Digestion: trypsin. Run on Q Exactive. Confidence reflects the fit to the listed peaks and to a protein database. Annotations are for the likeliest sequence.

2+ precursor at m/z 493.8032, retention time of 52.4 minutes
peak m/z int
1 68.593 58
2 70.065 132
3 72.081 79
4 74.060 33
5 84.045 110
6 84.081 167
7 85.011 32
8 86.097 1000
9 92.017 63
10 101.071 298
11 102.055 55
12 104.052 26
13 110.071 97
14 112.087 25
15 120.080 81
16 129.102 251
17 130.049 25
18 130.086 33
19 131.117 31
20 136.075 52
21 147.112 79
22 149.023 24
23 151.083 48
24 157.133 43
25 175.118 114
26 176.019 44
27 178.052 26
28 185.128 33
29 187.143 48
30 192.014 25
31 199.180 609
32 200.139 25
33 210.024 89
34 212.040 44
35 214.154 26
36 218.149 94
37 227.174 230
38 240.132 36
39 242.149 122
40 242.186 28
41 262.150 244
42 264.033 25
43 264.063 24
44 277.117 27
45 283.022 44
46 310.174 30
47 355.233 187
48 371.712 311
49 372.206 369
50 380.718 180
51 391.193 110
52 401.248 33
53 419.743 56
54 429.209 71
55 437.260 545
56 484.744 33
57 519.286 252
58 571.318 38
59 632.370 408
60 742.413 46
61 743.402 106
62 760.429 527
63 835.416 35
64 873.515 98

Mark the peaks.
84.045 is E-H2O immonium, 84.081 is K-NH3 immonium, 86.097 is L/I immonium, 101.071 is Q immonium, 102.055 is E immonium, 112.087 is R-NH3 immonium, 175.118 is y1, 199.180 is a2, 214.154 is LQ-CO internal, 227.174 is b2, 242.149 is LQ internal, 242.186 is LK internal, 262.150 is y2, 355.233 is b3, 371.712 is y6-H2O^2+, 372.206 is y6-NH3^2+, 380.718 is y6^2+, 391.193 is y3, 437.260 is y7^2+, 519.286 is y4, 632.370 is y5, 742.413 is y6-H2O, 743.402 is y6-NH3, 760.429 is y6, 873.515 is y7

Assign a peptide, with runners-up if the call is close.
ILQLKESR
Confidence: confident, 99%
Close rivals: none in contention